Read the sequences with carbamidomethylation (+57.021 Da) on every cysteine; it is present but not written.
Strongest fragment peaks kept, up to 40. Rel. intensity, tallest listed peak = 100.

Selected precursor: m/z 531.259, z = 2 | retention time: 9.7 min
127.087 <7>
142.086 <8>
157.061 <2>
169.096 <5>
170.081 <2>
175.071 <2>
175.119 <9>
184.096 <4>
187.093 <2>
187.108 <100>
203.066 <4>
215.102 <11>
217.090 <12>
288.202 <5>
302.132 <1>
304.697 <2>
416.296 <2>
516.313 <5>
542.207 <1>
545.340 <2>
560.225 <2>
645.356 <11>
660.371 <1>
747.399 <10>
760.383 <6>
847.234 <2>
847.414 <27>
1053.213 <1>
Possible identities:
#1 DVSDEK[+100.0160]LR - 0.99
PTMs: succinylation on K6
Molecular formula: C43H72N12O19
Calculated monoisotopic mass: 1060.5037 Da
Fragment assignments: y1 = 175.119, y2 = 288.202, y3 = 516.313, y4 = 645.356, y5 = 760.383, y6 = 847.414, b2 = 215.102, b3 = 302.132, a2 = 187.108, internal-SD-CO = 175.071, internal-SD = 203.066

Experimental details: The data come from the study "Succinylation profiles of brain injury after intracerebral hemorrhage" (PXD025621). Taxonomy: Mus musculus. The study asks how lysine succinylation of brain proteins changes after intracerebral hemorrhage in mice. Hemorrhage was induced by collagenase injection into the left striatum, with saline-injected sham controls. Brain tissue was taken 3 days later for label-free quantitative succinylproteomics, with three biological replicates per group. Sample details: strain: C57BL/6; material: brain tissue; treatment: sham (saline injection); time: 3 days after surgery; extract: succinyllysine-enriched peptides. Peptides were produced with trypsin as the protease. Instrument: Q Exactive HF (fragmentation by HCD).